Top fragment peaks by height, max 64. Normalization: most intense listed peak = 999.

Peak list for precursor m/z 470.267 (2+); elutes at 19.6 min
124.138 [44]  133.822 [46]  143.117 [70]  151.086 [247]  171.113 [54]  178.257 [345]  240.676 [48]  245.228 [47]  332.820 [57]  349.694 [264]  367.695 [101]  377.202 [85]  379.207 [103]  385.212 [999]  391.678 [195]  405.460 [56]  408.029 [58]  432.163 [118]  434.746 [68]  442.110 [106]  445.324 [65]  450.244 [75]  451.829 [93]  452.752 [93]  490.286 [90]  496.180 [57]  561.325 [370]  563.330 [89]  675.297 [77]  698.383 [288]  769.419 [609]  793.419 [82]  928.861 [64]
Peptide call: AVAHALTEK
Confidence: secure, 99%
Modified residues: none
Theoretical neutral mass: 938.5185 Da
Matched intensity: 63%
Backbone bonds with an ion: 7 of 8
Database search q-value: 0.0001
Neutral mass: 938.519 Da
Identified fragments: y7++ (385.212) | y7 (769.419) | y5 (561.325) | y6 (698.383) | y6++ (349.694) | b4 (379.207) | y4 (490.286) | b6 (563.330) | y3 (377.202) | b8 (793.419) | b5 (450.244) | a2 (143.117) | y8++ (434.746) | b2 (171.113)

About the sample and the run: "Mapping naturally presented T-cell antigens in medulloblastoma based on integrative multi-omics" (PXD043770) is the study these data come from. Sampled organism(s): Homo sapiens. Experimental condition: material: brain tumor tissue; clinical group: medulloblastoma; extract: HLA class I immunoprecipitation (W6/32). Enzyme: none (no digestion step). Spectra were acquired by CID fragmentation; the instrument was Orbitrap Fusion Lumos.